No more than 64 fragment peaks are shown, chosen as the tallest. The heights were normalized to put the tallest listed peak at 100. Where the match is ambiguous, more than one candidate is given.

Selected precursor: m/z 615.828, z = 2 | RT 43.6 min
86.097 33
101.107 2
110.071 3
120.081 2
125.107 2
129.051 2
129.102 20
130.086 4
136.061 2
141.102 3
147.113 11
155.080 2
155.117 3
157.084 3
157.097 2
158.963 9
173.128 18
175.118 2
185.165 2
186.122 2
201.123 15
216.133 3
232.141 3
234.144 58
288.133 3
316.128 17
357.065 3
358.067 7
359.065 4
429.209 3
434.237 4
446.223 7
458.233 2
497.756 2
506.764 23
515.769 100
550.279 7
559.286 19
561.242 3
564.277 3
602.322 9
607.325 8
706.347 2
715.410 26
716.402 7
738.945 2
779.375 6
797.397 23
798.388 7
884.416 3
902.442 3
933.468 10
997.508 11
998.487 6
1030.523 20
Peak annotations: 147.11 y1 +K | 234.14 y2 +S | 446.22 y4 +PD | 602.32 y5 +R | 715.41 y6 +I | 933.47 y7 +W(+31.99) | 1030.52 y8 +P | 515.77 y8^2 | 559.29 y9^2 +S | 201.12 b2 +LS | 997.51 b8 | 129.10 y1-H2O | 130.09 y1-NH3 | 216.13 y2-H2O | 458.23 y7-H2O^2 | 506.76 y8-H2O^2 | 550.28 y9-H2O^2 | 173.13 a2 | 288.13 int. PW(+31.99)-CO | 316.13 int. PW(+31.99) | 429.21 int. PW(+31.99)I | 797.40 int. PW(+31.99)IRPD | 86.10 L/I immonium | 101.11 K immonium
Proposed peptides:
#1 LSPW(+31.99)IRPDSK (prob. 0.90)
Elemental formula: C55H87N15O17
Theoretical neutral mass: 1229.6404 Da
Bond coverage: 8 of 9
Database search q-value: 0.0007
Protein: Protein arginine N-methyltransferase 5 (PRMT5, O14744)
Protein positions: 86-95
Taxon: Homo sapiens
Stretches of unproven order: P7-D8

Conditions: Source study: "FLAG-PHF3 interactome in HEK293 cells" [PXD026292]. The biological source of the sample is Homo sapiens. The study identifies PHF3 as a reader of the phosphorylated RNA polymerase II C-terminal domain and a regulator of transcription and mRNA stability. This dataset maps the PHF3 interactome: FLAG-tagged PHF3 was transiently expressed in HEK293T cells and immunoprecipitated with anti-FLAG beads, with empty-vector immunoprecipitations as controls, across several independent experiments. Experimental condition: strain: HEK293T; material: cells (anti-FLAG immunoprecipitate); time: 48 h after transfection; extract: glycine eluate, trypsin digest. Protease: trypsin. These are HCD spectra acquired on Q Exactive.